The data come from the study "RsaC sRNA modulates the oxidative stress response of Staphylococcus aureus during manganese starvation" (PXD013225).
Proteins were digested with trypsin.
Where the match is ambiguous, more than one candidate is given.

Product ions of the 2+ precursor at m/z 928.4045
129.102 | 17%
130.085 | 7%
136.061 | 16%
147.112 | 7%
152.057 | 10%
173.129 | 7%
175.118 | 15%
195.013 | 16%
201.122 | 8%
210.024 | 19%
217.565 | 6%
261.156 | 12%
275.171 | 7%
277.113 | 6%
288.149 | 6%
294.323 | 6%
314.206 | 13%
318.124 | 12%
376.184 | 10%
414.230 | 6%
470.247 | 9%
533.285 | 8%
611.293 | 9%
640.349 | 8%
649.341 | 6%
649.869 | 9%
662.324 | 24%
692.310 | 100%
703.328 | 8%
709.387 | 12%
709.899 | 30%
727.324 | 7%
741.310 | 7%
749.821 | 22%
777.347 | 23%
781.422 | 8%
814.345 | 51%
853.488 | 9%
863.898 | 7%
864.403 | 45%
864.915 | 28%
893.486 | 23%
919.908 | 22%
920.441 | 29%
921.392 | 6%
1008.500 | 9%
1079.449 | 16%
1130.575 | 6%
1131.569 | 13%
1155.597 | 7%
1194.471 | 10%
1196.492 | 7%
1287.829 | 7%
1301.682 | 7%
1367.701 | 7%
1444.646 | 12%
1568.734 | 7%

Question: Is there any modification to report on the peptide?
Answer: Yes. Modification entry: deamidation on N4 and carbamidomethylation on C14.

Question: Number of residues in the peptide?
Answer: Residue count: 15.

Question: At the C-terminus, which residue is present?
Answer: R, that is, arginine.

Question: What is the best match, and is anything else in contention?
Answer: LDEN[+0.9840]GRFMDDEVVC[+57.0215]R (confidence 99%)

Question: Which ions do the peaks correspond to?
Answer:
y1 +R: 175.118
y4 +VVC[+57.0215]: 533.285
y5 +E: 662.324
y6 +D: 777.347
y11²⁺: 692.310
y12²⁺ +N[+0.9840]: 749.821
y13²⁺ +E: 814.345
b9: 1079.449
b10 +D: 1194.471
y2-NH3: 318.124
y12-NH3²⁺: 741.310
a2: 201.122

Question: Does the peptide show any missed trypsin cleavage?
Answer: 1 missed, following R6.